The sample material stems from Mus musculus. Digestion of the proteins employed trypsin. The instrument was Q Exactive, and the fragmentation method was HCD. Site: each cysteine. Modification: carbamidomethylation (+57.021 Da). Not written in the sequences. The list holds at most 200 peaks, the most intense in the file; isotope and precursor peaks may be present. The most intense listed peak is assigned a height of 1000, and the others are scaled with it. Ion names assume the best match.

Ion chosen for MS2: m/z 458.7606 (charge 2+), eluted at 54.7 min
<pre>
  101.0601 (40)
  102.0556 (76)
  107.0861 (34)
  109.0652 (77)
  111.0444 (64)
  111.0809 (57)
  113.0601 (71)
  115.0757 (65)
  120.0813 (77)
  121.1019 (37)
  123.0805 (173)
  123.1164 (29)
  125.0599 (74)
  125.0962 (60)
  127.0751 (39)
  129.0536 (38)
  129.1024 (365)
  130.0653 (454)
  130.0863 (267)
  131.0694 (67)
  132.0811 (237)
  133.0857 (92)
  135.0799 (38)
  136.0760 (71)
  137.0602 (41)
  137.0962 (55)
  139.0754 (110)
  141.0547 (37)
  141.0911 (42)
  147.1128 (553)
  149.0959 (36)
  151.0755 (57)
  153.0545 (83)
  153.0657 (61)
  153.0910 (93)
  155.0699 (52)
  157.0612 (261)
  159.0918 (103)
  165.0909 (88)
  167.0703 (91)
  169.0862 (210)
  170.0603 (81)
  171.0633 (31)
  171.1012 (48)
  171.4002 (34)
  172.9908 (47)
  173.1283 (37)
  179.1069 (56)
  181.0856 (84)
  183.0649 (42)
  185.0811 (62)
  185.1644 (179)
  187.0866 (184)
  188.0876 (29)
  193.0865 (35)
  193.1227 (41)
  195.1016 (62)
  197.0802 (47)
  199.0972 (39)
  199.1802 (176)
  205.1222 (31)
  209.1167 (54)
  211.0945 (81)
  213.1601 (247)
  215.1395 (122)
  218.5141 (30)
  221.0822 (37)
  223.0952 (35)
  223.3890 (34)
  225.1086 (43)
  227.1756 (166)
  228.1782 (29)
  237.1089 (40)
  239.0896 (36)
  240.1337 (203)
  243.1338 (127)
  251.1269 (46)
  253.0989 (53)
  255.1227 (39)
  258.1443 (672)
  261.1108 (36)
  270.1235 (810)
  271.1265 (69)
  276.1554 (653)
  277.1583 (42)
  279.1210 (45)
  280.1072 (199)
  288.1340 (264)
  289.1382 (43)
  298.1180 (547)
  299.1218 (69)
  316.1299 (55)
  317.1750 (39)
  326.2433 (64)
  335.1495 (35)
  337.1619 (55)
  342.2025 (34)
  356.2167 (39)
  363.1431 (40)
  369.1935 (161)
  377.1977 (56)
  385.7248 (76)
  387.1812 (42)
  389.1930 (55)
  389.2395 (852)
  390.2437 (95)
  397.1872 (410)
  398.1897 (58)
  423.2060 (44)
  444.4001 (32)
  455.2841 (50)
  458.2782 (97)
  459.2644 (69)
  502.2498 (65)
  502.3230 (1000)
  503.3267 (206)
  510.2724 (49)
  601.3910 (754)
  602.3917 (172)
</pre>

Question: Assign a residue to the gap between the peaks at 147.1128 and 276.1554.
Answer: The peaks are 129.0426 apart, matching glutamate (E) with residue mass 129.0426.

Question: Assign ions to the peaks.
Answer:
* 147.1128 = y1 +K
* 276.1554 = y2 +E
* 389.2395 = y3 +L
* 502.3230 = y4 +L
* 601.3910 = y5 +V
* 316.1299 = b2 +EW
* 129.1024 = y1-H2O
* 130.0863 = y1-NH3
* 258.1443 = y2-H2O
* 385.7248 = y6-NH3^2+
* 298.1180 = b2-H2O
* 397.1872 = b3-H2O
* 510.2724 = b4-H2O
* 102.0556 = a1
* 288.1340 = a2
* 185.1644 = internal-VL-CO
* 199.1802 = internal-LL-CO
* 213.1601 = internal-VL
* 215.1395 = internal-LE-CO
* 227.1756 = internal-LL
* 243.1338 = internal-LE
* 326.2433 = internal-VLL
* 356.2167 = internal-LLE
* 455.2841 = internal-VLLE
* 159.0918 = imm(W)
* 228.1782 = internal-LL M+1
* 277.1583 = y2 M+1
* 289.1382 = a2 M+1
* 299.1218 = b2-H2O M+1
* 390.2437 = y3 M+1
* 398.1897 = b3-H2O M+1
* 503.3267 = y4 M+1
* 602.3917 = y5 M+1

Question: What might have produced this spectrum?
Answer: EWVLLEK 99%

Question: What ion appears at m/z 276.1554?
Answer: m/z 276.1554 represents y2, namely the last 2 residues (EK), charge 1+.

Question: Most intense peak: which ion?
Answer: m/z 502.3230: y4, the last 4 residues (LLEK), charge 1+.